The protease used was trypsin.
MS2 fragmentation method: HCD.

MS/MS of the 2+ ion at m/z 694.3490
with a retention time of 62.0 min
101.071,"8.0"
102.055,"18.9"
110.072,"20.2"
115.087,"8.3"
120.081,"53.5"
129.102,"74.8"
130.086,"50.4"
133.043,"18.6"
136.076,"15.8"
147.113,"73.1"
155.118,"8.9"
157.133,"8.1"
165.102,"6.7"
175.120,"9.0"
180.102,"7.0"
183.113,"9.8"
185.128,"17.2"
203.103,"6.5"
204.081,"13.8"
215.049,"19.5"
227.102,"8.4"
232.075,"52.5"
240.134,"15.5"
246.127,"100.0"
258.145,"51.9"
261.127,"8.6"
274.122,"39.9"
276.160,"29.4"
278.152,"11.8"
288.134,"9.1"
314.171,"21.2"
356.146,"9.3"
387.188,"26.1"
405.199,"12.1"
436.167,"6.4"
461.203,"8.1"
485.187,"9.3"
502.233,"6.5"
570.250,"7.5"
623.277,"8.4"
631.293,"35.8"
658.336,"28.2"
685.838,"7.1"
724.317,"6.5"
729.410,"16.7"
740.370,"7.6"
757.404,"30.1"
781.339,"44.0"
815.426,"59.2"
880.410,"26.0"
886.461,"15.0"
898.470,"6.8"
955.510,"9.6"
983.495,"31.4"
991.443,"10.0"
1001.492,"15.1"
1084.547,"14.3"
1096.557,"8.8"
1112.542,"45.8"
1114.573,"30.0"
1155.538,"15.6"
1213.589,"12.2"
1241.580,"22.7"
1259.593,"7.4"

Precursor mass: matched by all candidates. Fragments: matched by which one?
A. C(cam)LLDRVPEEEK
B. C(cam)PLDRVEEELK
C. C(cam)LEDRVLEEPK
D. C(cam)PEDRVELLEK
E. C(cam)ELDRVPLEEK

Choice A, C(cam)LLDRVPEEEK. Matches (b and y ions) = 13 for A, 2 for B, 6 for C, 4 for D and 7 for E.

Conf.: 99%
Explained peaks:
147.113	y1
405.199	y3
631.293	y5
886.461	y7
1001.492	y8
1114.573	y9
274.122	b2
502.233	b4
658.336	b5
757.404	b6
983.495	b8
1112.542	b9
1241.580	b10
129.102	y1-H2O
130.086	y1-NH3
258.145	y2-H2O
387.188	y3-H2O
1096.557	y9-H2O
740.370	b6-NH3
133.043	a1
246.127	a2
729.410	a6
955.510	a8
1084.547	a9
1213.589	a10
685.838	precursor-NH3(2+)
227.102	internal PE
356.146	internal PEE
485.187	internal PEEE
102.055	immonium E